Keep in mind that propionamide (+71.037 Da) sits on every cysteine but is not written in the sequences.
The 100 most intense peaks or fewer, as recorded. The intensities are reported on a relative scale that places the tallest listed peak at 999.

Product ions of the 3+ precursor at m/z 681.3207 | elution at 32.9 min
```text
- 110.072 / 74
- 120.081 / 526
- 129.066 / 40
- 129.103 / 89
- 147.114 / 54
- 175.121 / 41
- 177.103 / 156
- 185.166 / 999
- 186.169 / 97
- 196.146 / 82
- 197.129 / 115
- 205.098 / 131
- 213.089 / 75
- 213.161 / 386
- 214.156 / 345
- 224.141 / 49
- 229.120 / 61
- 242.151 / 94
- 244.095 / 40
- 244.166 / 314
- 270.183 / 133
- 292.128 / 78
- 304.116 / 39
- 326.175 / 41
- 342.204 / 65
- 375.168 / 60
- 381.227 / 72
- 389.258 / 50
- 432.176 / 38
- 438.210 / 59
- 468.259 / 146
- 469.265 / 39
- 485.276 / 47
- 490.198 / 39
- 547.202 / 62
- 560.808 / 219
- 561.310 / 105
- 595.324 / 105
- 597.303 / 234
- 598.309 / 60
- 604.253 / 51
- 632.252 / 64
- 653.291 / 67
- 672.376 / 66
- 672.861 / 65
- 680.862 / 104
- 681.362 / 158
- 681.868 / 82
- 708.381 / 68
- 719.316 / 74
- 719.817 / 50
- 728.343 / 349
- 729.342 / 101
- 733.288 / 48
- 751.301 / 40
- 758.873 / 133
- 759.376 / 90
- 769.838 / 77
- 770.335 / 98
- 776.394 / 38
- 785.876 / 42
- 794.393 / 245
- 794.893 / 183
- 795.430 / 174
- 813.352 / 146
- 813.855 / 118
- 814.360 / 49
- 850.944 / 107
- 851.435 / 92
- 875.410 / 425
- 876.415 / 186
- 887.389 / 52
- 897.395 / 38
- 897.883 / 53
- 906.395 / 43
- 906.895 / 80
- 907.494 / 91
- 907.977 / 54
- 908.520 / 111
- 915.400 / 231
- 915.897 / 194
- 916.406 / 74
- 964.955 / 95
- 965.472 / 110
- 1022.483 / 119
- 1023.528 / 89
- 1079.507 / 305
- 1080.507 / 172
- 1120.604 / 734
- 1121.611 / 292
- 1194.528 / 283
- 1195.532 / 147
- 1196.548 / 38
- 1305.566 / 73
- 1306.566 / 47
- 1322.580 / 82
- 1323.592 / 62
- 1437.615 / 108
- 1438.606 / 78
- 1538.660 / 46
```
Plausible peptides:
1. IVGFSTDQDGFFMESHPK - 0.99
Modified residues: none; Calculated mass: 2040.9251 Da; Mass error: +7.4 ppm; Intensity explained: 58%; Cleavages seen: 16 of 17; Protein match: Heterodisulfide reductase subunit A (SAMN02745219_00919, A0A1M6DHM5); Position in protein: 308-325; Precursor neutral mass: 2040.940 Da; Residues the ladder does not order: I1-V2
Ions assigned: 147.114 y1, 244.166 y2, 381.227 y3, 468.259 y4, 597.303 y5, 728.343 y6, 875.410 y7, 438.210 y7++, 1022.483 y8, 1079.507 y9, 1194.528 y10, 1322.580 y11, 1437.615 y12, 719.316 y12++, 1538.660 y13, 769.838 y13++, 813.352 y14++, 915.400 y16++, 213.161 b2, 270.183 b3, 129.103 y1-H2O, 1305.566 y11-NH3, 653.291 y11-NH3++, 906.395 y16-H2O++, 906.895 y16-NH3++, 185.166 a2, 177.103 int. GF-CO, 205.098 int. GF, 244.095 int. DQ, 304.116 int. STD, 432.176 int. STDQ, 110.072 immonium H, 120.081 immonium F, 186.169 a2 isotope, 469.265 y4 isotope, 598.309 y5 isotope, 719.817 y12++ isotope, 729.342 y6 isotope, 770.335 y13++ isotope, 813.855 y14++ isotope, 814.360 y14++ 2nd isotope, 876.415 y7 isotope, 915.897 y16++ isotope, 916.406 y16++ 2nd isotope, 1080.507 y9 isotope, 1195.532 y10 isotope, 1306.566 y11-NH3 isotope, 1323.592 y11 isotope, 1438.606 y12 isotope

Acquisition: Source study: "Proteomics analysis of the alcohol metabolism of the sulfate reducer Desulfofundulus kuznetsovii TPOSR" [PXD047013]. The sample was obtained from Desulfofundulus sp. TPOSR. The sample: strain: TPOSR (DSM 110707); genome: GCF_011393055.1; material: cells; treatment: lactate (20 mM) as electron donor; time: mid-exponential phase. enzyme=trypsin. Run on Orbitrap Exploris 480, fragmented with HCD.